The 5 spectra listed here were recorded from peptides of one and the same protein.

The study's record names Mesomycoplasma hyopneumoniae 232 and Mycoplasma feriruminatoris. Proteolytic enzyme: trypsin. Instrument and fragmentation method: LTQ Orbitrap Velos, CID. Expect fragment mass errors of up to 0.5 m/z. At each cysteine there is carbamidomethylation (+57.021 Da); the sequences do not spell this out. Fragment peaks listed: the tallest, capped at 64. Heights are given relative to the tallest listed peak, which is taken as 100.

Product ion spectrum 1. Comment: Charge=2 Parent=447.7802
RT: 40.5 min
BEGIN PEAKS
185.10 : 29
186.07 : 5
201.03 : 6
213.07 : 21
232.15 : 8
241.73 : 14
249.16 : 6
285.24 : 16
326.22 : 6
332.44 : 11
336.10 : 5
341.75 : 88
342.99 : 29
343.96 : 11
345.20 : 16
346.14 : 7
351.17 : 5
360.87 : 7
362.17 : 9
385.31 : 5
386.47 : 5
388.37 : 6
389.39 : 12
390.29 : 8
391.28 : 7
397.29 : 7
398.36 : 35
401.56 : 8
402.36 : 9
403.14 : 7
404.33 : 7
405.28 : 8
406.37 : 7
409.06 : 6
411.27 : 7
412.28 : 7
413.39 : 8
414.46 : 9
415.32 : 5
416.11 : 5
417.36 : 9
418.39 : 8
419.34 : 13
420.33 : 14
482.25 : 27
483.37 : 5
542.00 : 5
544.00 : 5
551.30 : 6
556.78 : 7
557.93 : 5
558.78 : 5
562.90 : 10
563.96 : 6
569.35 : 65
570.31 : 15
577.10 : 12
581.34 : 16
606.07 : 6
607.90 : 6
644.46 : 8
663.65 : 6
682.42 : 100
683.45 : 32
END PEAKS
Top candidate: VILSHLGR
Posterior probability: 99%
Assigned peaks:
232.15 → y2
345.20 → y3
482.25 → y4
241.73 → y4 2+
569.35 → y5
285.24 → y5 2+
682.42 → y6
341.75 → y6 2+
398.36 → y7 2+
213.07 → b2
326.22 → b3
413.39 → b4
551.30 → y5-H2O
185.10 → a2
385.31 → a4
483.37 → y4 isotope
570.31 → y5 isotope
683.45 → y6 isotope

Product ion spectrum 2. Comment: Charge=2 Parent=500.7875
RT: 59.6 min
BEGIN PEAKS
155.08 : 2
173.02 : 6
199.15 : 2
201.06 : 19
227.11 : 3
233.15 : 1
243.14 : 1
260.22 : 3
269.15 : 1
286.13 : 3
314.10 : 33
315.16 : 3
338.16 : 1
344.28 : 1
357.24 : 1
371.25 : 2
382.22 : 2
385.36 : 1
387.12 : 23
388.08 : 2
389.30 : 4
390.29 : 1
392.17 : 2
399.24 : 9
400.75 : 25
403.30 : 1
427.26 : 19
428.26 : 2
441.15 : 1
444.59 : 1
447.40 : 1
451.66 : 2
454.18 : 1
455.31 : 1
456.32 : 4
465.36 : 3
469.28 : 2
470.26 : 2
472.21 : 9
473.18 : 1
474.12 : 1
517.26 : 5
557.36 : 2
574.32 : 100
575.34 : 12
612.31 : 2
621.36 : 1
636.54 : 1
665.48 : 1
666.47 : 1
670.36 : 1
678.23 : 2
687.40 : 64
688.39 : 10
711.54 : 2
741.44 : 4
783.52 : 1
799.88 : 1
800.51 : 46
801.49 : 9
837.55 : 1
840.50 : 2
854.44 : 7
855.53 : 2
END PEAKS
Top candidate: AEILGQEIK
Posterior probability: 99%
Assigned peaks:
260.22 → y2
389.30 → y3
517.26 → y4
574.32 → y5
687.40 → y6
800.51 → y7
400.75 → y7 2+
465.36 → y8 2+
201.06 → b2
314.10 → b3
427.26 → b4
741.44 → b7
854.44 → b8
371.25 → y3-H2O
173.02 → a2
286.13 → a3
399.24 → a4
390.29 → y3 isotope
428.26 → b4 isotope
575.34 → y5 isotope
688.39 → y6 isotope
801.49 → y7 isotope
855.53 → b8 isotope

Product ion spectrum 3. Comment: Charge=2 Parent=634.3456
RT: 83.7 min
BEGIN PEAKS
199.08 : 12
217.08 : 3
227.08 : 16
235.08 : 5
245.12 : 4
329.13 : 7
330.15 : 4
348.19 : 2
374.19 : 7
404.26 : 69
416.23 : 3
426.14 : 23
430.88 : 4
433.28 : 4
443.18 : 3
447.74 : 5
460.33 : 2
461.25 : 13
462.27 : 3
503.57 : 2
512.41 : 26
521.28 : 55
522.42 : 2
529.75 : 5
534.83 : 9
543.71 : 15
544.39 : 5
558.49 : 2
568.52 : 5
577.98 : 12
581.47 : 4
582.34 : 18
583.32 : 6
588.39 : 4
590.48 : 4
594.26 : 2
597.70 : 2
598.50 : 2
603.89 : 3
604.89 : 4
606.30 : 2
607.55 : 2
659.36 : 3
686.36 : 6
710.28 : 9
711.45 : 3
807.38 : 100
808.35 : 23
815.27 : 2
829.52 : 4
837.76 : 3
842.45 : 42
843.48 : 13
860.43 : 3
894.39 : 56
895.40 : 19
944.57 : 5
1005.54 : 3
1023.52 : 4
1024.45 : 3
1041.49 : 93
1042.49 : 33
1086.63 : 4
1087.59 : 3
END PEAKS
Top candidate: LIFSPQRPFY
Posterior probability: 99%
Assigned peaks:
329.13 → y2
426.14 → y3
582.34 → y4
710.28 → y5
807.38 → y6
404.26 → y6 2+
894.39 → y7
447.74 → y7 2+
1041.49 → y8
521.28 → y8 2+
577.98 → y9 2+
227.08 → b2
374.19 → b3
461.25 → b4
686.36 → b6
842.45 → b7
1086.63 → b9
543.71 → b9 2+
1023.52 → y8-H2O
512.41 → y8-H2O 2+
443.18 → b4-H2O
534.83 → b9-H2O 2+
199.08 → a2
433.28 → a4
462.27 → b4 isotope
583.32 → y4 isotope
711.45 → y5 isotope
808.35 → y6 isotope
843.48 → b7 isotope
895.40 → y7 isotope
1042.49 → y8 isotope
1087.59 → b9 isotope

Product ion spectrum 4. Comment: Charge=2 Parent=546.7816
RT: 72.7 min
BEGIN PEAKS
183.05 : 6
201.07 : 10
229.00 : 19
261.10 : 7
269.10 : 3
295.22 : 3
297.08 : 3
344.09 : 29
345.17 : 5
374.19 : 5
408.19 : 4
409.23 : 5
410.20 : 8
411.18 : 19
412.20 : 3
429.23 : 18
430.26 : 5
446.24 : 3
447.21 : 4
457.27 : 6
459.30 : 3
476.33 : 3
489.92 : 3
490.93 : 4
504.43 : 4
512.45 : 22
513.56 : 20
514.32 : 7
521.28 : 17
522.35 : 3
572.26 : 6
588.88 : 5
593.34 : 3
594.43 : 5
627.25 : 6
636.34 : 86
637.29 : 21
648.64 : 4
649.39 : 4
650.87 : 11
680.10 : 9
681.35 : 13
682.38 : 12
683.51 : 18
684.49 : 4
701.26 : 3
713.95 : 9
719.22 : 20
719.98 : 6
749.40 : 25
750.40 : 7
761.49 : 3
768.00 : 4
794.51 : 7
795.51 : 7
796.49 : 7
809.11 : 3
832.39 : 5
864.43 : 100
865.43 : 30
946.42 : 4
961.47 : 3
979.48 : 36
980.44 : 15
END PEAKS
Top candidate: IDDIDFLNK
Posterior probability: 99%
Assigned peaks:
261.10 → y2
374.19 → y3
521.28 → y4
636.34 → y5
749.40 → y6
864.43 → y7
979.48 → y8
229.00 → b2
344.09 → b3
457.27 → b4
572.26 → b5
719.22 → b6
832.39 → b7
946.42 → b8
961.47 → y8-H2O
701.26 → b6-H2O
201.07 → a2
429.23 → a4
522.35 → y4 isotope
637.29 → y5 isotope
750.40 → y6 isotope
865.43 → y7 isotope
980.44 → y8 isotope

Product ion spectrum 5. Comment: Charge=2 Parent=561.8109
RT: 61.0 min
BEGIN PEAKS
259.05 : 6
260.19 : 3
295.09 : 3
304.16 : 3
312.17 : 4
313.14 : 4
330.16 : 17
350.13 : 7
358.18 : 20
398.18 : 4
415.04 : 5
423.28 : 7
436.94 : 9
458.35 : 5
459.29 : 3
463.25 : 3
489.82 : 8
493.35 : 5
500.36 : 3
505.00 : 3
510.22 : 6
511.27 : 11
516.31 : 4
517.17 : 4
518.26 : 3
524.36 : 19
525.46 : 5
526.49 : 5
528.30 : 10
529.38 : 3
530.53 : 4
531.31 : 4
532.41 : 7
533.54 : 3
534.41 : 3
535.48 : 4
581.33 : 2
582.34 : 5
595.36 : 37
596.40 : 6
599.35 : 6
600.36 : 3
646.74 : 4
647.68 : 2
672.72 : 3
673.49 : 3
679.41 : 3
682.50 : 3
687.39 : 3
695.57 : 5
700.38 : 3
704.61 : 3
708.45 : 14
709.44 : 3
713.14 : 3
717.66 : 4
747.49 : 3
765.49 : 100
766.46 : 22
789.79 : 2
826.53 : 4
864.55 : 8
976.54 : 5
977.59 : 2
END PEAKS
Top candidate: GSNVGIATYIK
Posterior probability: 99%
Assigned peaks:
260.19 → y2
423.28 → y3
524.36 → y4
595.36 → y5
708.45 → y6
765.49 → y7
864.55 → y8
489.82 → y9 2+
259.05 → b3
358.18 → b4
528.30 → b6
599.35 → b7
700.38 → b8
976.54 → b10
747.49 → y7-H2O
398.18 → b5-NH3
510.22 → b6-H2O
511.27 → b6-NH3
581.33 → b7-H2O
582.34 → b7-NH3
330.16 → a4
525.46 → y4 isotope
529.38 → b6 isotope
596.40 → y5 isotope
600.36 → b7 isotope
709.44 → y6 isotope
766.46 → y7 isotope
977.59 → b10 isotope

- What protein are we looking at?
  Phosphoglycerate kinase (pgk, Q7WZ28, Mesomycoplasma hyopneumoniae).

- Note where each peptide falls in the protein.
  IDDIDFLNK (11-19), VILSHLGR (60-67), AEILGQEIK (87-95), GSNVGIATYIK (164-174), LIFSPQRPFY (192-201).

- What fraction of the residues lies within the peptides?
  12%, that is 47 of 404 residues.